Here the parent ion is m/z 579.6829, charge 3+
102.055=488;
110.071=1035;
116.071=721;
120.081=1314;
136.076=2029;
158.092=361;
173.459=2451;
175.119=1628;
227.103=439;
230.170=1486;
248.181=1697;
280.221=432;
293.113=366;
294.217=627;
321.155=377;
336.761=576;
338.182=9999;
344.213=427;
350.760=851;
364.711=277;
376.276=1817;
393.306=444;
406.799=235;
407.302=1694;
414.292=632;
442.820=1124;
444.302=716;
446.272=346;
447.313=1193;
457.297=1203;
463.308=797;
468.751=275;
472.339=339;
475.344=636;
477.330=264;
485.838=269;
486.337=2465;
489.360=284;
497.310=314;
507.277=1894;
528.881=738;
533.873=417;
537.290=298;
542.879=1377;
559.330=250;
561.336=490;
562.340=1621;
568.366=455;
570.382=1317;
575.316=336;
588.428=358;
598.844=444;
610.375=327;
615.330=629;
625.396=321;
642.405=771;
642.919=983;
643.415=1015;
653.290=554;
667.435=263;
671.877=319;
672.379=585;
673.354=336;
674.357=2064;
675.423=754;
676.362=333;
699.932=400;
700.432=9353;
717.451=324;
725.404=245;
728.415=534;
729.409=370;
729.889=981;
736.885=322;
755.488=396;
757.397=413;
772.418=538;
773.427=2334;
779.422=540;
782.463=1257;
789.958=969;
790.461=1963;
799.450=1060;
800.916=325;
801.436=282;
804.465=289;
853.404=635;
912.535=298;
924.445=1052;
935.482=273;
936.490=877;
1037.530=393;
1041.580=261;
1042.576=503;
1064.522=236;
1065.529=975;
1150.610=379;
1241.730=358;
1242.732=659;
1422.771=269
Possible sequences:
- [TMT6plex]-K[TMT6plex]LLASIAEDYR [99%]
Precursor mass error: +1.8 ppm | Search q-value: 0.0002
Assigned peaks: 102.055 [imm E], 136.076 [imm Y], 158.092 [y1-NH3], 175.119 [y1], 230.170 [whole tag], 294.217 [b1 2+], 321.155 [y2-NH3], 338.182 [y2], 350.760 [b2 2+], 407.302 [b3 2+], 442.820 [b4 2+], 477.330 [b5-H2O 2+], 486.337 [b5 2+], 533.873 [b6-H2O 2+], 542.879 [b6 2+], 642.919 [b8 2+], 643.415 [b8 2+ iso1], 653.290 [y5], 700.432 [b9 2+], 853.404 [y7], 924.445 [y8], 1037.530 [y9], 1150.610 [y10]
Likely also present: [TMT6plex]-ESLDVYELDAK[TMT6plex]/3 at m/z 580.65, with 376.276 [y1], 447.313 [y2], 559.330 [b3], 562.340 [y3], 674.357 [b4], 675.423 [y4], 773.427 [b5], 804.465 [y5], 936.490 [b6], 1065.529 [b7]

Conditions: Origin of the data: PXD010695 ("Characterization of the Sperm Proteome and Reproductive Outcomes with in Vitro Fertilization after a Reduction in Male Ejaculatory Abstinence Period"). The origin of the sample is Homo sapiens. The sample: material: sperm from semen; clinical group: normal. The protease used was trypsin. Which instrument and fragmentation? Orbitrap Fusion and HCD.